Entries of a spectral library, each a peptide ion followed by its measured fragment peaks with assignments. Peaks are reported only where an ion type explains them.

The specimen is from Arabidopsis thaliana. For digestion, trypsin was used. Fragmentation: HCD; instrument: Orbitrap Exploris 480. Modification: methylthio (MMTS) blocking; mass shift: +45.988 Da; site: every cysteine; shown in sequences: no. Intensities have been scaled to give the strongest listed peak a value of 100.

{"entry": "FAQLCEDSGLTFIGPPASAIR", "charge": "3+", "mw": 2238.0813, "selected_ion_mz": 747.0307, "data": [[120.081, 79, "Imm-F"], [175.120, 10, "y1"], [191.119, 7, "a2"], [215.139, 4, "LT internal"], [219.114, 8, "b2"], [221.129, 5, "TF-CO internal"], [249.125, 4, "TF internal"], [307.686, 10, "y6++"], [347.172, 17, "b3"], [356.212, 31, "y7++"], [460.256, 6, "b4"], [481.108, 4, "CEDS internal"], [517.313, 4, "y5"], [609.252, 5, "b5"], [614.364, 27, "y6"], [694.395, 4, "y7-NH3"], [711.418, 65, "y7"], [768.438, 100, "y8"], [853.328, 6, "b7"], [881.522, 22, "y9"], [997.382, 7, "b9"], [1028.593, 9, "y10"], [1110.456, 5, "b10"], [1193.502, 12, "b11-H2O"]]}
Certainty: 99%

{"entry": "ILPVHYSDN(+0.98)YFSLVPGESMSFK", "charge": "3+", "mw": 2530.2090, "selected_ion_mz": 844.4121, "data": [[120.081, 30, "Imm-F"], [129.103, 5, "y1-H2O"], [136.076, 7, "Imm-Y"], [147.113, 3, "y1"], [199.181, 16, "a2"], [201.124, 5, "SL internal"], [227.176, 12, "b2"], [284.126, 6, "PGE internal"], [371.157, 5, "PGES internal"], [381.215, 6, "y3"], [441.705, 21, "y8++"], [599.287, 8, "y5"], [710.332, 4, "b12-H2O++"], [723.422, 3, "b6"], [785.353, 12, "y7"], [864.397, 5, "y8-H2O"], [882.405, 100, "y8"], [925.481, 4, "b8"], [981.476, 12, "y9"], [1040.505, 4, "b9"], [1203.572, 14, "b10"], [1419.666, 13, "b12-H2O"], [1437.673, 4, "b12"], [1438.672, 6, "b12 isotope"]]}
Certainty: 99%

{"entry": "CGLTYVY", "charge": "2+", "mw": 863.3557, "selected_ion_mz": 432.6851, "data": [[136.076, 100, "Imm-Y"], [182.082, 97, "y1"], [197.129, 4, "LT-H2O internal"], [207.026, 5, "b2"], [215.140, 4, "LT internal"], [237.124, 11, "TY-CO internal"], [247.109, 4, "TY-H2O internal"], [254.151, 10, "GLT-H2O internal"], [263.140, 3, "y2-H2O"], [265.120, 10, "TY internal"], [272.162, 6, "GLT internal"], [281.151, 4, "y2"], [320.111, 9, "b3"], [403.148, 36, "b4-H2O"], [421.159, 12, "b4"], [556.229, 5, "a5"], [566.212, 6, "b5-H2O"], [584.224, 4, "b5"]]}
Certainty: 98%

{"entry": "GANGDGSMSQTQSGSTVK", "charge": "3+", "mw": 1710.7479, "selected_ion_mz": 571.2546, "data": [[129.066, 44, "b2"], [129.103, 7, "y1-H2O"], [130.087, 7, "y1-NH3"], [147.113, 24, "y1"], [172.072, 10, "NG internal"], [216.099, 10, "SQ internal"], [230.114, 9, "QT internal"], [243.110, 11, "b3"], [246.182, 11, "y2"], [287.099, 6, "NGD internal"], [317.147, 7, "SQT internal"], [347.231, 10, "y3"], [415.159, 6, "b5"], [434.261, 9, "y4"], [459.239, 12, "y9-H2O++"], [491.281, 23, "y5"], [541.202, 10, "b7-H2O"], [542.187, 7, "b7-NH3"], [578.315, 100, "y6"], [672.240, 7, "b8-H2O"], [688.363, 10, "y7-H2O"], [689.351, 27, "y7-NH3"], [706.375, 37, "y7"], [789.415, 10, "y8-H2O"], [807.423, 72, "y8"], [918.457, 8, "y9-NH3"], [935.481, 12, "y9"], [1004.504, 13, "y10-H2O"], [1005.495, 13, "y10-NH3"], [1022.516, 11, "y10"]]}
Certainty: 99%

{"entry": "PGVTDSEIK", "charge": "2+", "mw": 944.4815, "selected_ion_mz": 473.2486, "data": [[127.087, 7, "a2"], [129.103, 21, "y1-H2O"], [130.087, 7, "y1-NH3"], [147.113, 14, "y1"], [155.082, 100, "b2"], [226.156, 10, "a3"], [254.151, 27, "b3"], [260.198, 8, "y2"], [337.674, 4, "y6-H2O++"], [346.678, 18, "y6++"], [464.246, 4, "precursor-H2O++"], [674.338, 16, "y6-H2O"], [692.349, 80, "y6"], [791.419, 3, "y7"], [848.439, 16, "y8"]]}
Certainty: 99%